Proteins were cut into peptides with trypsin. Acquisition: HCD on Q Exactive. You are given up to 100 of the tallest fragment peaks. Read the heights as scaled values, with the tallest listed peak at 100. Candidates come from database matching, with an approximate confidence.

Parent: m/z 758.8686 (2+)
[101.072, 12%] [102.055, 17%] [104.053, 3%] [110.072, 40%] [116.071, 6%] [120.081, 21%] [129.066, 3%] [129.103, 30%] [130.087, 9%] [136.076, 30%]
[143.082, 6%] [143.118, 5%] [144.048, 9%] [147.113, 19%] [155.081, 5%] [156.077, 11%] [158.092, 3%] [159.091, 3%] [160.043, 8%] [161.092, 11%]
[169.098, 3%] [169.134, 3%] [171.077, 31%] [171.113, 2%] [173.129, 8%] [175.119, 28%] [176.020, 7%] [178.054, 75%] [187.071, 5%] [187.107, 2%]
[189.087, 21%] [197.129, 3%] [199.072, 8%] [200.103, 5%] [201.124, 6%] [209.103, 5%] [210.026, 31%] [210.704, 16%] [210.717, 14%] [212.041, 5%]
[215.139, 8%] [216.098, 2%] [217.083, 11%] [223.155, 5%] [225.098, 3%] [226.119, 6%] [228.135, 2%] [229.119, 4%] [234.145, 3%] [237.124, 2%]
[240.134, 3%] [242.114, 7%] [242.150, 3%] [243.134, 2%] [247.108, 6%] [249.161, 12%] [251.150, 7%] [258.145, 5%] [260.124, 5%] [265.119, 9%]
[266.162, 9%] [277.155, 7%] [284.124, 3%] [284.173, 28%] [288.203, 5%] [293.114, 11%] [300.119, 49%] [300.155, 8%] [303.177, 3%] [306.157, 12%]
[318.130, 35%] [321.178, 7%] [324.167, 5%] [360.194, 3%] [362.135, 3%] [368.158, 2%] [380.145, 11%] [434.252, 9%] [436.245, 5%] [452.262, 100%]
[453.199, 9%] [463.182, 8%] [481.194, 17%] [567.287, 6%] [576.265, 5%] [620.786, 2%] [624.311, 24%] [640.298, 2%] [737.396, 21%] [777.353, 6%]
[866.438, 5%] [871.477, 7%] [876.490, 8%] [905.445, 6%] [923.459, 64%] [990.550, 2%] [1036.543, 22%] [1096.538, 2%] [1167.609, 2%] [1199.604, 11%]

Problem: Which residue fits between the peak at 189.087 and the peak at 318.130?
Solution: The two peaks differ by 129.043; this matches glutamate (E), residue mass 129.043.

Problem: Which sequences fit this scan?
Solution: TSEYLGEIGDPAHK (confidence 99%)

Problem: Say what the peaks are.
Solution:
452.26 y4
923.46 y9
300.12 b3-H2O
110.07 immonium H
318.13 b3
171.08 b2-H2O
129.10 y1-H2O
136.08 immonium Y
284.17 y2
624.31 y6
1036.54 y10
737.40 y7
189.09 b2
147.11 y1
102.06 immonium E
481.19 b4
306.16 int(PAH)
249.16 int(YL-CO)
380.15 int(SEY)
161.09 a2
293.11 int(EY)
1199.60 y11
217.08 int(SE)
453.20 a4
130.09 y1-NH3
265.12 int(EY-CO)
266.16 y2-H2O
434.25 y4-H2O
199.07 int(SE-H2O)
300.16 int(LGE)
215.14 int(EI-CO)
463.18 b4-H2O
277.16 int(YL)
905.45 y9-H2O
567.29 y5
209.10 int(AH)
576.27 b5-H2O
866.44 y8
187.07 int(GE)
143.12 int(LG-CO)
284.12 int(DPA)
360.19 y7-H2O^2
169.10 int(PA)
362.14 int(SEY-H2O)
171.11 int(LG)
243.13 int(EI)

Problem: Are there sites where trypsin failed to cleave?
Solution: No.

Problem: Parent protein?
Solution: Actin-interacting protein 1 (BOX15_Mlig006413g1, A0A267GUK4), residues 220 to 233 (not unique: other genes encoding it, 2).

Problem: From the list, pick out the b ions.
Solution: b2, b3 and b4.

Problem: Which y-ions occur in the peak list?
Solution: y1, y2, y4, y5, y6, y7, y8, y9, y10 and y11.